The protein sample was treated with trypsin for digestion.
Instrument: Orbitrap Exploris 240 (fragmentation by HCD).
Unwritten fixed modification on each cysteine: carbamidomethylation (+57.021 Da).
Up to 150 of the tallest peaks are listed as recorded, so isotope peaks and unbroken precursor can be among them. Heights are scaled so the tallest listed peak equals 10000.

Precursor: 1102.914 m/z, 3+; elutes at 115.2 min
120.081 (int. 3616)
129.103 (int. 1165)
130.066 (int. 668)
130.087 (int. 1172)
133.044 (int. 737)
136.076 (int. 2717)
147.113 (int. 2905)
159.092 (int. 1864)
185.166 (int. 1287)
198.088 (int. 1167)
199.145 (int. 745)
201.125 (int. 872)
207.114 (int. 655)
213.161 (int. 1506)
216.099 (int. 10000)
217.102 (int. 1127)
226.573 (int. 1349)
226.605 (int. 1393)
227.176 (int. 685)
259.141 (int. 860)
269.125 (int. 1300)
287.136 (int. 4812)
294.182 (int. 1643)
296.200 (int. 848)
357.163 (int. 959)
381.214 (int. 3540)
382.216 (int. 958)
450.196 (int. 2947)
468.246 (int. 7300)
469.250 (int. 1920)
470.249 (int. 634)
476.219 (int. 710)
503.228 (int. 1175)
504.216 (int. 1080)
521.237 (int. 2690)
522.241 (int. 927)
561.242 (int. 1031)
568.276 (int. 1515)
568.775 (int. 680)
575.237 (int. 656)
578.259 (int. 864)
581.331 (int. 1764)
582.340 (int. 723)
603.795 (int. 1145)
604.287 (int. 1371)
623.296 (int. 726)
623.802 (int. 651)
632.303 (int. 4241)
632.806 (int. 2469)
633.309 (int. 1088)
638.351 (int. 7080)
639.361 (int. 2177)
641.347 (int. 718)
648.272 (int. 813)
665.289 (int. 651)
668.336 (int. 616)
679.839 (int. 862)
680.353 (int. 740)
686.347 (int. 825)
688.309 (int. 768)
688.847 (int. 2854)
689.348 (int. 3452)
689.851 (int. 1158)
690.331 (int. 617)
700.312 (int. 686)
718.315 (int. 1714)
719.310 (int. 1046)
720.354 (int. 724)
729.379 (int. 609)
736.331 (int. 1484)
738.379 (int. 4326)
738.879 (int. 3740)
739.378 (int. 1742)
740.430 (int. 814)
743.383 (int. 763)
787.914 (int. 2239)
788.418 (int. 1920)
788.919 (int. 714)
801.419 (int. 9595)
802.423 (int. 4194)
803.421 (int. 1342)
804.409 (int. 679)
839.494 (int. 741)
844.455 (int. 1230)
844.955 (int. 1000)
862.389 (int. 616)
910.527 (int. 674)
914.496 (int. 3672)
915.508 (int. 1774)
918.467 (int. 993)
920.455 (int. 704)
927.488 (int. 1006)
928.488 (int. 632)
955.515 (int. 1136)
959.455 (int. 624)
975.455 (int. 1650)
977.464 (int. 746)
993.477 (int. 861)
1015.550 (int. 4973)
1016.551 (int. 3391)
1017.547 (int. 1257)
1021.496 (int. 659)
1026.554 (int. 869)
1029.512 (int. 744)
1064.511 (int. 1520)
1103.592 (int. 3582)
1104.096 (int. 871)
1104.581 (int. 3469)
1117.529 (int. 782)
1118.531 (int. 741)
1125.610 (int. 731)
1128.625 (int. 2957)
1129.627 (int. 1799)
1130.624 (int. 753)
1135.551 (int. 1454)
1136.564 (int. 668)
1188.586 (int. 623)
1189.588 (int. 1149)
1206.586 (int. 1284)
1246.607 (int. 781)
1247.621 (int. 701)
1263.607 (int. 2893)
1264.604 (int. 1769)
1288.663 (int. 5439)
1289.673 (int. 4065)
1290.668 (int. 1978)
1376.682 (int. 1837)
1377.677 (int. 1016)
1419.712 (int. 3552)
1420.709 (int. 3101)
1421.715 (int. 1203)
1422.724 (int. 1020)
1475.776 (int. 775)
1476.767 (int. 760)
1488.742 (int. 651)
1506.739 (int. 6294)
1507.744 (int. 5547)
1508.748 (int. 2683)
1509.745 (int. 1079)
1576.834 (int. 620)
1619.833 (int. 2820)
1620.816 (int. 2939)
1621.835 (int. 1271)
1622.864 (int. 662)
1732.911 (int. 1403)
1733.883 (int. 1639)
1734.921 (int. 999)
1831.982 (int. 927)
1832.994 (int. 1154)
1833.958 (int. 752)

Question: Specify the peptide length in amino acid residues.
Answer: 33 residues long.

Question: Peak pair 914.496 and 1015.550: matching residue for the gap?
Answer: The spacing comes out at 101.054. That corresponds to threonine (T), residue mass 101.048.

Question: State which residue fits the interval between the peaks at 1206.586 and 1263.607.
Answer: The separation is 57.021, consistent with glycine (G) at residue mass 57.021.

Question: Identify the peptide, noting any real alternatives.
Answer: NTAYAGSAGSLAAAGLVVILSMCLTIYGISSFK
Confidence: 0.99
Alternative assignments: none

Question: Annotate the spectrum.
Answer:
  147.11 y1
  294.18 y2
  381.21 y3
  468.25 y4
  581.33 y5
  638.35 y6
  801.42 y7
  914.50 y8
  1015.55 y9
  1128.63 y10
  1288.66 y11
  1419.71 y12
  1506.74 y13
  1619.83 y14
  1732.91 y15
  1831.98 y16
  216.10 b2
  287.14 b3
  450.20 b4
  521.24 b5
  578.26 b6
  665.29 b7
  736.33 b8
  993.48 b11
  1064.51 b12
  1135.55 b13
  1206.59 b14
  1263.61 b15
  1376.68 b16
  1475.78 b17
  129.10 y1-H2O
  130.09 y1-NH3
  1488.74 y13-H2O
  198.09 b2-H2O
  269.13 b3-H2O
  503.23 b5-H2O
  504.22 b5-NH3
  561.24 b6-NH3
  648.27 b7-NH3
  718.32 b8-H2O
  975.46 b11-H2O
  1117.53 b13-H2O
  1188.59 b14-H2O
  259.14 a3
  185.17 int. LV-CO
  199.15 int. VV
  201.13 int. SL
  213.16 int. LV
  227.18 int. IL
  120.08 immonium F
  133.04 immonium C(cam)
  136.08 immonium Y
  217.10 b2 13C
  382.22 y3 13C
  469.25 y4 13C
  522.24 b5 13C
  582.34 y5 13C
  802.42 y7 13C
  803.42 y7 13C2
  1016.55 y9 13C
  1017.55 y9 13C2
  1118.53 b13-H2O 13C
  1129.63 y10 13C
  1130.62 y10 13C2
  1136.56 b13 13C
  1264.60 b15 13C
  1289.67 y11 13C
  1290.67 y11 13C2
  1377.68 b16 13C
  1420.71 y12 13C
  1421.72 y12 13C2
  1422.72 y12 13C3
  1476.77 b17 13C
  1507.74 y13 13C
  1508.75 y13 13C2
  1509.75 y13 13C3
  1832.99 y16 13C

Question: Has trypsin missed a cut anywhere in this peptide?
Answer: Zero.

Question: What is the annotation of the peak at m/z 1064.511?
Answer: m/z: 1064.511 | Ion: b12 | Description: the first 12 residues (NTAYAGSAGSLA), charge 1+